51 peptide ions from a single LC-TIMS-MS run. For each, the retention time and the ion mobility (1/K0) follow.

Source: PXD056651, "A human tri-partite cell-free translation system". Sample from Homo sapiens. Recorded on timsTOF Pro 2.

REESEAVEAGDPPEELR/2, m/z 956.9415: 37.0 min, 1/K0 1.070
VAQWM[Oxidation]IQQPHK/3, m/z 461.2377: 35.4 min, 1/K0 0.740
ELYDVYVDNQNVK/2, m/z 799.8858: 59.3 min, 1/K0 1.043
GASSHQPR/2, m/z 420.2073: 0.6 min, 1/K0 0.746
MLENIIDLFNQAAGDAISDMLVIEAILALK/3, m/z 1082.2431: 108.8 min, 1/K0 1.159
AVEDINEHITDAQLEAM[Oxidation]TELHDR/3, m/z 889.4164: 65.0 min, 1/K0 1.084
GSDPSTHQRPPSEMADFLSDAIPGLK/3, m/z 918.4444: 89.3 min, 1/K0 0.991
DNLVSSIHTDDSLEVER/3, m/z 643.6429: 62.3 min, 1/K0 0.865
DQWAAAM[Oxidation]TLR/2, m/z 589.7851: 49.8 min, 1/K0 0.886
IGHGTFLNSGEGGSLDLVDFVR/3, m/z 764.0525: 94.2 min, 1/K0 0.916
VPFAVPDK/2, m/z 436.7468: 49.5 min, 1/K0 0.797
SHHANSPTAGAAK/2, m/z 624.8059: 7.1 min, 1/K0 0.891
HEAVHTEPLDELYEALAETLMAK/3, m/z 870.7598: 104.8 min, 1/K0 0.996
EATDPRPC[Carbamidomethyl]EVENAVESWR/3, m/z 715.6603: 64.3 min, 1/K0 0.885
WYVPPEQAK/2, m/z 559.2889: 46.5 min, 1/K0 0.858
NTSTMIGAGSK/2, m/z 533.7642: 19.6 min, 1/K0 0.832
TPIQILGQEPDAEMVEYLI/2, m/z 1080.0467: 105.6 min, 1/K0 1.207
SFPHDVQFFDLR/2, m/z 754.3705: 81.6 min, 1/K0 1.033
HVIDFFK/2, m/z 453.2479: 56.1 min, 1/K0 0.838
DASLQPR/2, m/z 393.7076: 16.4 min, 1/K0 0.749
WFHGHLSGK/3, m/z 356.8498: 19.5 min, 1/K0 0.713
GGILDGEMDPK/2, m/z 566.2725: 52.1 min, 1/K0 0.909
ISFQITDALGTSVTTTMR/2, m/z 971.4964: 95.4 min, 1/K0 1.153
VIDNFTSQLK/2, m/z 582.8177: 54.7 min, 1/K0 0.890
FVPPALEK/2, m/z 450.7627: 50.5 min, 1/K0 0.776
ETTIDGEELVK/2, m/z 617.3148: 48.0 min, 1/K0 0.948
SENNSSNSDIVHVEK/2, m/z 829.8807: 21.8 min, 1/K0 1.030
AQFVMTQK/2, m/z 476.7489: 30.8 min, 1/K0 0.811
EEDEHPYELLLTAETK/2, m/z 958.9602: 72.9 min, 1/K0 1.152
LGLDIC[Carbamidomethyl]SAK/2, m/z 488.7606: 53.0 min, 1/K0 0.820
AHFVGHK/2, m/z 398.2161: 7.2 min, 1/K0 0.735
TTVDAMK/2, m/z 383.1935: 15.0 min, 1/K0 0.701
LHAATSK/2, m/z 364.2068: 4.2 min, 1/K0 0.712
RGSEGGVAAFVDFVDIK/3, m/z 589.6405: 90.4 min, 1/K0 0.897
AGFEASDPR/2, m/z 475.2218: 21.8 min, 1/K0 0.797
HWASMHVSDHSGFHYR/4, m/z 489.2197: 33.0 min, 1/K0 0.774
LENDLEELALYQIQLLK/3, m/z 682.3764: 104.9 min, 1/K0 0.948
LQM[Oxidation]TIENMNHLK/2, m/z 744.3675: 37.9 min, 1/K0 1.015
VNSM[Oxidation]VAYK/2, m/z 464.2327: 16.3 min, 1/K0 0.780
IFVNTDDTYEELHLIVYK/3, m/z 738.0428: 91.8 min, 1/K0 0.969
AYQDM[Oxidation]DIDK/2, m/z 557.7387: 17.5 min, 1/K0 0.873
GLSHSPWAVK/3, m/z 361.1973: 34.5 min, 1/K0 0.715
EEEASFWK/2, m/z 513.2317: 46.6 min, 1/K0 0.823
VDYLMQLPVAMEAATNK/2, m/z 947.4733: 100.5 min, 1/K0 1.145
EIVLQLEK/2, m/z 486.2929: 59.7 min, 1/K0 0.834
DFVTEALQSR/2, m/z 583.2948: 70.7 min, 1/K0 0.878
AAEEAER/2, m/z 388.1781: 6.5 min, 1/K0 0.709
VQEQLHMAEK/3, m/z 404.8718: 19.7 min, 1/K0 0.706
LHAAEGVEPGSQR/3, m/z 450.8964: 17.3 min, 1/K0 0.737
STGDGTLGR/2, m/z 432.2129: 11.6 min, 1/K0 0.763
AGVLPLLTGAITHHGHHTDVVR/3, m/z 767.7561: 63.8 min, 1/K0 1.014